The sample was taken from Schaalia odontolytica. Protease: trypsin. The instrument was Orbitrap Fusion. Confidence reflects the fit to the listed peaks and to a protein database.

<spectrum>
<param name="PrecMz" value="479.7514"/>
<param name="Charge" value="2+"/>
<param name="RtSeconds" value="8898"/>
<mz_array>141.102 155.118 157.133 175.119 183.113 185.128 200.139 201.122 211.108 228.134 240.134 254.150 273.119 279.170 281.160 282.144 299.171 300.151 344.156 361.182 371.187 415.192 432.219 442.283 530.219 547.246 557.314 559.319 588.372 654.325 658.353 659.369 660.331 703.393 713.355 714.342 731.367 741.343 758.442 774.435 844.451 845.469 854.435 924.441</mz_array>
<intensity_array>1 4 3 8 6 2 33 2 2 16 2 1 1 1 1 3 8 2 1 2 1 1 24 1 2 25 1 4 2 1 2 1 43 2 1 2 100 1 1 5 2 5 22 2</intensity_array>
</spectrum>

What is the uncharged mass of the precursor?
M = (m/z − 1.00728) × 2 = 957.488 Da.

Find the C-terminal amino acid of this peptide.
R (arginine).

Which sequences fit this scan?
NLALDAADR
Estimated probability: 99%

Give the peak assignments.
731.367 = y_7; 660.331 = y_6; 200.139 = a_2; 547.246 = y_5; 432.219 = y_4; 228.134 = b_2; 175.119 = y_1; 299.171 = b_3; 157.133 = internal-LA-CO; 282.144 = b_3-NH3; 185.128 = internal-LA; 211.108 = b_2-NH3; 714.342 = y_7-NH3; 361.182 = y_3; 530.219 = y_5-NH3; 844.451 = y_8; 273.119 = y_2-NH3; 344.156 = y_3-NH3; 713.355 = y_7-H2O; 281.160 = b_3-H2O; 415.192 = y_4-NH3

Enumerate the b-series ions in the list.
b2 and b3.

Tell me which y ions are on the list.
y1, y3, y4, y5, y6, y7 and y8.

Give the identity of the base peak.
It is y_7 at m/z 731.367: the last 7 residues (ALDAADR), charge 1+.